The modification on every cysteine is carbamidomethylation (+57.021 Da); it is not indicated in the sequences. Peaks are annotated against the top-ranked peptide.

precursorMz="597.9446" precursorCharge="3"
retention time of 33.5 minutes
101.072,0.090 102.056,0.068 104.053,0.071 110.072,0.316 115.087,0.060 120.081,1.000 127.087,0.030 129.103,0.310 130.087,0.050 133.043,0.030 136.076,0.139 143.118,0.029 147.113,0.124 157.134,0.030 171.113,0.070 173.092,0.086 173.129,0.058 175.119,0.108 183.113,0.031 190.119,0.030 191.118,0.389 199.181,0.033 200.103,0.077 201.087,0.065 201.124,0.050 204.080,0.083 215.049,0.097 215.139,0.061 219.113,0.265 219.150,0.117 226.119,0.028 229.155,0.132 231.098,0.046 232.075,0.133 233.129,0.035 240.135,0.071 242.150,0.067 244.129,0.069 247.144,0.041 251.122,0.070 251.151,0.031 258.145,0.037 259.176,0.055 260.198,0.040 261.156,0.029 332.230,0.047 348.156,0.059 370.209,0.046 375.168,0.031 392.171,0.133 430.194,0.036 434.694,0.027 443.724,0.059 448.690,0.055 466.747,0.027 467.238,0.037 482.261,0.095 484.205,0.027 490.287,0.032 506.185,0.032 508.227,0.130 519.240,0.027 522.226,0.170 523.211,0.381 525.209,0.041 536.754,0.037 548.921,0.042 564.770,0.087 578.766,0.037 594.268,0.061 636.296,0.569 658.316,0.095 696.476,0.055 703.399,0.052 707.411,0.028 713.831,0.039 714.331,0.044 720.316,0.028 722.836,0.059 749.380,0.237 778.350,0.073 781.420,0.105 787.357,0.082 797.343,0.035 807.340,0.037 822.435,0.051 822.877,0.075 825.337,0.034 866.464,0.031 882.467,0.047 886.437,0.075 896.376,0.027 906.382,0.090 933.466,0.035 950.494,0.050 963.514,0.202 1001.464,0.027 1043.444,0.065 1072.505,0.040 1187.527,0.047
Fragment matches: y1 (175.119) | y3 (392.171) | y4 (523.211) | y5 (636.296) | y6 (749.380) | y7 (886.437) | y7^2+ (443.724) | y8 (1001.464) | y9 (1072.505) | y9^2+ (536.754) | y10 (1187.527) | y10^2+ (594.268) | y11^2+ (658.316) | y12^2+ (722.836) | y13^2+ (787.357) | y14^2+ (822.877) | y14^3+ (548.921) | b2 (219.113) | b3 (348.156) | b6 (720.316) | b8 (906.382) | b9 (1043.444) | b9^2+ (522.226) | b10^2+ (578.766) | y4-NH3 (506.185) | y12-H2O^2+ (713.831) | y12-NH3^2+ (714.331) | y13-H2O^2+ (778.350) | a2 (191.118) | internal AE-CO (173.092) | internal AE (201.087) | internal EK-H2O (240.135) | internal KD (244.129) | internal HL (251.151) | internal EK (258.145) | internal KDAD (430.194) | immonium E (102.056) | immonium M (104.053) | immonium H (110.072) | immonium F (120.081) | immonium C(cam) (133.043)
Leading candidate: FAEEKDADHLIMGCR
Estimated confidence: almost certain, 99%
Not ruled out: -
PTMs: only the fixed ones | Matched intensity: 59% | Order not fixed by the main ion series: G13-C14

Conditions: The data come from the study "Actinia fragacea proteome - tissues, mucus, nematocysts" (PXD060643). This one is from Actinia fragacea. Recorded for this sample: extract: SDT buffer protein extract, trypsin digest. Proteins were proteolysed with trypsin. Run on Q Exactive HF, fragmented with HCD.